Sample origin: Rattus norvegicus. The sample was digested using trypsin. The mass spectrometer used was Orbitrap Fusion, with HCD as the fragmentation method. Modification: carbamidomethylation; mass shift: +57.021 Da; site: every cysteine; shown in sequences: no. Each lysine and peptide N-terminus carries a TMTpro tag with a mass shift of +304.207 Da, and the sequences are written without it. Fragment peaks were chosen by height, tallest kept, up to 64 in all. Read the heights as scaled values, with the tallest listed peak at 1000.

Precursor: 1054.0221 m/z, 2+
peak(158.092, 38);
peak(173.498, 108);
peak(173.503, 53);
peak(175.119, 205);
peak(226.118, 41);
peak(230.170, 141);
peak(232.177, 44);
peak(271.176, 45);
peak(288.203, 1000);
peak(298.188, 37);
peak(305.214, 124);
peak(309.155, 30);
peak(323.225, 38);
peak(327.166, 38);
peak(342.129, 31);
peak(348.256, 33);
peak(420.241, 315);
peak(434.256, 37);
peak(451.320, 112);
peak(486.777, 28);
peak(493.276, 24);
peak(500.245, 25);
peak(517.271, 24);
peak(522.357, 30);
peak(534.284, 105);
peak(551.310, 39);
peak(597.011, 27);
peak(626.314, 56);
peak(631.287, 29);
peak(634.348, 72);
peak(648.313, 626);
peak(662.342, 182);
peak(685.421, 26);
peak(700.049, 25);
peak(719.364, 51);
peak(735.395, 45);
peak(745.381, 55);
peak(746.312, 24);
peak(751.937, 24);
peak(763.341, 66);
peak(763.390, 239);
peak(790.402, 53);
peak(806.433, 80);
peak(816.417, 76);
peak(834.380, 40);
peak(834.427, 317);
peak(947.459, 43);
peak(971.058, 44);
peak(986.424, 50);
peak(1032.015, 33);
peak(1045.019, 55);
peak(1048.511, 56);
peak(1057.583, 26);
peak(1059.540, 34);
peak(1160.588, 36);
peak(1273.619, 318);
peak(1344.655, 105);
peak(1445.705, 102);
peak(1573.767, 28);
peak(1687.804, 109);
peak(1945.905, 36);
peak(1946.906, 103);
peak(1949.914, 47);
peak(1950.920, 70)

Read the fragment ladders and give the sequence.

Charge 2+ and m/z 1054.0221 put the neutral mass of the precursor at 2106.030 Da.

Starting from water plus a proton (19.018), the y series reads from the C-terminus:
y1 175.119: +156.101 = R
y2 288.203: +113.084 = L/I
y? 517.271: +229.068 = possibly D + N
y? 648.313: +131.042 = M
y? 763.341: +115.028 = D
y? 834.380: +71.039 = A
y? 947.459: +113.079 = L/I
y? 1048.511: +101.052 = T
y? 1273.619: +225.108 = possibly P + Q
y? 1344.655: +71.036 = A
y? 1445.705: +101.050 = T
y? 1573.767: +128.062 = Q
y? 1687.804: +114.037 = N
Final y -> MH+: 419.23 = D with the terminal +304.21

We read the b series from the N-terminus, starting from a proton (1.007):
b1 420.241: +419.234 = D with the terminal +304.21
b2 534.284: +114.043 = N
b3 662.342: +128.058 = Q
b4 763.390: +101.048 = T
b5 834.427: +71.037 = A
b7 1059.540: +225.113 = possibly P + Q
b8 1160.588: +101.048 = T

Combined: DNQTA{225.113}TLADM{229.068}LR. These steps give only the mass of each gap. Each L may be isoleucine.

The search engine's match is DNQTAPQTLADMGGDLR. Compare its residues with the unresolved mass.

225.113 Da is PQ, whose residues add up to 225.111.
229.068 Da is GGD, whose residues add up to 229.070.
Calculated mass 2106.034 Da; observed 2106.030 Da.

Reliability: very high
Fragment ions:
  158.092 y1-NH3
  175.119 y1
  226.118 internal-PQ
  271.176 y2-NH3
  288.203 y2
  305.214 whole tag
  309.155 internal-PQT-H2O
  327.166 internal-PQT
  420.241 b1
  500.245 y5-NH3
  517.271 y5
  534.284 b2
  626.314 internal-PQTLAD
  631.287 y6-NH3
  634.348 a3
  648.313 y6
  662.342 b3
  735.395 a4
  745.381 b4-H2O
  746.312 y7-NH3
  763.341 y7
  763.390 b4
  806.433 a5
  816.417 b5-H2O
  834.380 y8
  834.427 b5
  947.459 y9
  1045.019 prec-H2O++
  1048.511 y10
  1059.540 b7
  1160.588 b8
  1273.619 y12
  1344.655 y13
  1445.705 y14
  1573.767 y15
  1687.804 y16